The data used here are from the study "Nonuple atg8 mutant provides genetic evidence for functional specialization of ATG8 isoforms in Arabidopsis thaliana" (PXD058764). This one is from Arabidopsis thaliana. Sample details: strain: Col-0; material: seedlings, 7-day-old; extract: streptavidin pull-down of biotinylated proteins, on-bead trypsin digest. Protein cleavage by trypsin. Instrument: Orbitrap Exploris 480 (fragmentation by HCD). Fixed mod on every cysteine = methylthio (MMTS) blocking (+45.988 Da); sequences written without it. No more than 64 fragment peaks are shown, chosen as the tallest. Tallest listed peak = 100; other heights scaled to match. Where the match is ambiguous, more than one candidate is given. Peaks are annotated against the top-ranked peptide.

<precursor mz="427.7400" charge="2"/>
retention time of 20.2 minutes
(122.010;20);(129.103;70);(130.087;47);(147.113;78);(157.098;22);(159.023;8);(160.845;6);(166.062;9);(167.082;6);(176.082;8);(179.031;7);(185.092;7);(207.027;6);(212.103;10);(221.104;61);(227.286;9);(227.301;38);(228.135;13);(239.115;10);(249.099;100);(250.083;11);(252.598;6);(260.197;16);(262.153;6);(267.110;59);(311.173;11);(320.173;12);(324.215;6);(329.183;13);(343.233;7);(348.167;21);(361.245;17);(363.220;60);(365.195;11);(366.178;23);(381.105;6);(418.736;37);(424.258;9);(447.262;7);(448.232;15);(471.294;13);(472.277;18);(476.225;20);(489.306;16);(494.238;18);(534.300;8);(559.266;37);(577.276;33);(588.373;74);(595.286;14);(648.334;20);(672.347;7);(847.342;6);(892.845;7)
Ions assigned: y_1 at 147.113; y_2 at 260.197; y_3 at 361.245; y_4 at 489.306; y_5 at 588.373; y_6^2 at 363.220; b_2 at 267.110; b_3 at 366.178; b_4 at 494.238; b_5 at 595.286; y_1-H2O at 129.103; y_1-NH3 at 130.087; y_3-H2O at 343.233; y_4-H2O at 471.294; y_4-NH3 at 472.277; b_2-H2O at 249.099; b_3-H2O at 348.167; b_4-H2O at 476.225; b_5-H2O at 577.276; a_2 at 239.115; precursor-H2O^2 at 418.736; internal VQ at 228.135; internal VQT-H2O at 311.173; internal VQT at 329.183; internal HVQ at 365.195
Best candidate: EHVQTIK
Confidence: secure
Modifications: none
Precursor mass error: -0.4 ppm
Intensity explained: 68%
Bond coverage: 6 of 6
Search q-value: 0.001
Observed mass: 853.465 Da
Order not shown by the fragments: none